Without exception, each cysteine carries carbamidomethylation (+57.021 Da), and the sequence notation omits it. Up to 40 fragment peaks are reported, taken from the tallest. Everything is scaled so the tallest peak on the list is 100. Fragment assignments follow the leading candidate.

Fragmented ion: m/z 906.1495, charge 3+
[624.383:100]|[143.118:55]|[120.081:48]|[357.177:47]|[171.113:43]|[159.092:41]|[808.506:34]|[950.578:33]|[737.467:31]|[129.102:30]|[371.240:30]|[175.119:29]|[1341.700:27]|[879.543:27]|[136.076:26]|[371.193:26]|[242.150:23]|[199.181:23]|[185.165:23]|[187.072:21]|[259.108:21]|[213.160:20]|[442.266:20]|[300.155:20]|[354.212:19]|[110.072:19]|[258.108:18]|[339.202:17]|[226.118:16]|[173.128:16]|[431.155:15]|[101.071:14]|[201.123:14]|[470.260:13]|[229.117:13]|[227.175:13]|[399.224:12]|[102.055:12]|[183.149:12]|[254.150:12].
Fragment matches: 624.383 -> y6, 357.177 -> int EGGL, 808.506 -> y8, 950.578 -> y10, 737.467 -> y7, 371.240 -> y3, 175.119 -> y1, 879.543 -> y9, 136.076 -> immonium Y, 371.193 -> int LGEA, 242.150 -> int AVA, 185.165 -> a2, 213.160 -> b2, 300.155 -> int LGE, 354.212 -> y3-NH3, 110.072 -> immonium H, 258.108 -> int GEA, 339.202 -> int ALPG, 102.055 -> immonium E, 254.150 -> int PGV
Peptide call: VLTVEDHYPEGGLGEAVAAALPGVPVR
How sure: 90%
PTMs: none; Monoisotopic mass: 2715.4232 Da; Matched intensity: 55%; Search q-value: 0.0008; Protein: transketolase (BOX15_Mlig028851g1, A0A267FXV8)

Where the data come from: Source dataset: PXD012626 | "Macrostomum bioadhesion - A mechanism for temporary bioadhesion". The analysed material came from Macrostomum lignano. Digestion enzyme: trypsin. How were the spectra acquired? On Q Exactive, using HCD.